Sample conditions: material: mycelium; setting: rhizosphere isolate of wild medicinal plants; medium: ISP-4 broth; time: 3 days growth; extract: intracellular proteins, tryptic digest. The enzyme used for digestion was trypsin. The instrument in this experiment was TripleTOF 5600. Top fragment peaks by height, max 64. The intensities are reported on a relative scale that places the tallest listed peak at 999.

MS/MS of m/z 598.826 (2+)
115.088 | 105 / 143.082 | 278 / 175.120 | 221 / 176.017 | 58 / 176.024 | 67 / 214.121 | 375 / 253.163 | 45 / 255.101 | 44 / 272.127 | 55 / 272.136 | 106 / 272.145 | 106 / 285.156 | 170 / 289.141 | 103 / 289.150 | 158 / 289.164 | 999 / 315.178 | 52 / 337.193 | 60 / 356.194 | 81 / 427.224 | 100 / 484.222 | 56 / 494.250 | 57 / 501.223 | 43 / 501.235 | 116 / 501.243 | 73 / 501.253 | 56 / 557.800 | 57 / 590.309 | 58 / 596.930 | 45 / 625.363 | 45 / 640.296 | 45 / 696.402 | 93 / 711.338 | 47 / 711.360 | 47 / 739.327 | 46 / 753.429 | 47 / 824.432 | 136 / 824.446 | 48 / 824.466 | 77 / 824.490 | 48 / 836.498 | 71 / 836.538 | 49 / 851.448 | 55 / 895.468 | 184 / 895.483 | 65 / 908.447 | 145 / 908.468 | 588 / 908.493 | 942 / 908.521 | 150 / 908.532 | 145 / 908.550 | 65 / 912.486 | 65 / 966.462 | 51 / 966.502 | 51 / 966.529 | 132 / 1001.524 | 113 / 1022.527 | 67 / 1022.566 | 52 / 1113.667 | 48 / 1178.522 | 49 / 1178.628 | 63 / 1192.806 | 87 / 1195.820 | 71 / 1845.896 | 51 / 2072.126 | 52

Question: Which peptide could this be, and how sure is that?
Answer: AAAAAALRPDNR (99%)

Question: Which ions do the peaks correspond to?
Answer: 115.088 [a2], 143.082 [b2], 175.120 [y1], 214.121 [b3], 272.136 [y2-NH3], 285.156 [b4], 289.164 [y2], 356.194 [b5], 427.224 [b6], 484.222 [y4-NH3], 501.243 [y4], 590.309 [prec-NH3²⁺], 696.402 [b8], 824.432 [y7-NH3], 895.468 [y8-NH3], 908.493 [b10], 912.486 [y8], 966.502 [y9-NH3], 1022.527 [b11]